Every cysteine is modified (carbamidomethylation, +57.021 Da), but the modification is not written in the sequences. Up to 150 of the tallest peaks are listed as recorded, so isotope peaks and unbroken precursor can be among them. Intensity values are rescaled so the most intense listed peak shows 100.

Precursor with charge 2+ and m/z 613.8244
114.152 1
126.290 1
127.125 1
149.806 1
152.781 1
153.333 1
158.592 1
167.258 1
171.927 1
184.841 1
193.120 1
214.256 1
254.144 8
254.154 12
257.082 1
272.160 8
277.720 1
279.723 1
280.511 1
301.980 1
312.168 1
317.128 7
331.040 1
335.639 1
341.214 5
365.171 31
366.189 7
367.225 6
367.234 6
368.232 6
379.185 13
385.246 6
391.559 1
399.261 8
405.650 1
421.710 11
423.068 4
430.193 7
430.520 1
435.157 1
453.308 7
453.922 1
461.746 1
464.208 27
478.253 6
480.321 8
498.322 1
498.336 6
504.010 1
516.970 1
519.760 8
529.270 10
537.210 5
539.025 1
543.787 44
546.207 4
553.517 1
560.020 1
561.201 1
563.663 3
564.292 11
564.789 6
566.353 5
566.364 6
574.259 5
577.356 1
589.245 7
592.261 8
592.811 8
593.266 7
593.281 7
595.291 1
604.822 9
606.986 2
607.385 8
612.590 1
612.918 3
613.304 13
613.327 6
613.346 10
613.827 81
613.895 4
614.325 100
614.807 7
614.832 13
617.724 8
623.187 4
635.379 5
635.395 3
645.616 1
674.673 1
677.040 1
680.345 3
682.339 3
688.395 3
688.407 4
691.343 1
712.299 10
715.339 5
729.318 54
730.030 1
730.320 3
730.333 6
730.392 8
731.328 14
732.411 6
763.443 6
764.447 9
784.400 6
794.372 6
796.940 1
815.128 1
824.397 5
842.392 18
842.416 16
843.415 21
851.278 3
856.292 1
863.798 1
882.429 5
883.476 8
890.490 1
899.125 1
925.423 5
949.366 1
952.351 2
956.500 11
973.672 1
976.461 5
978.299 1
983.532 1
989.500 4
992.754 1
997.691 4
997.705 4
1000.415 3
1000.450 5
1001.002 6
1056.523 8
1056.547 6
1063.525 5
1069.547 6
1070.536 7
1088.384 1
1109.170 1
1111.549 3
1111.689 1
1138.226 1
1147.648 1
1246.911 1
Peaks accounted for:
464.21	y4
592.26	y5
729.32	y6
365.17	y6 2+
842.42	y7
421.71	y7 2+
478.25	y8 2+
1056.55	y9
564.29	y10 2+
272.16	b3
385.25	b4
498.34	b5
635.40	b6
763.44	b7
574.26	y5-H2O
712.30	y6-NH3
824.40	y7-H2O
519.76	y9-H2O 2+
254.15	b3-H2O
367.23	b4-H2O
480.32	b5-H2O
604.82	precursor-H2O 2+
613.83	precursor 2+
399.26	internal ATLL
564.79	y10 2+ isotope
593.27	y5 isotope
614.33	precursor 2+ isotope
614.83	precursor 2+ 2nd isotope
730.32	y6 isotope
Ranking: {"VATLLHQSSDR": "confident"}
Elemental formula: C51H87N17O18; Theoretical neutral mass: 1225.6415 Da; Precursor error: -5.9 ppm; Backbone bonds with an ion: 7 of 10; Taxon: Homo sapiens; Observed mass: 1225.634 Da; Peptide ends: one end was not made by the enzyme

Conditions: Sample source (organism): Homo sapiens. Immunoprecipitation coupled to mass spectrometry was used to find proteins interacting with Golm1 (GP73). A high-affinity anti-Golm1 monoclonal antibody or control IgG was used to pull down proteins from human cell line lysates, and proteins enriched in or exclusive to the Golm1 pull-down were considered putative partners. Sample conditions: strain: NCI-H295R; treatment: control IgG pull-down; extract: immunoprecipitation. Proteolytic enzyme: trypsin. What were the spectra measured on? Bruker Daltonics timsTOF series.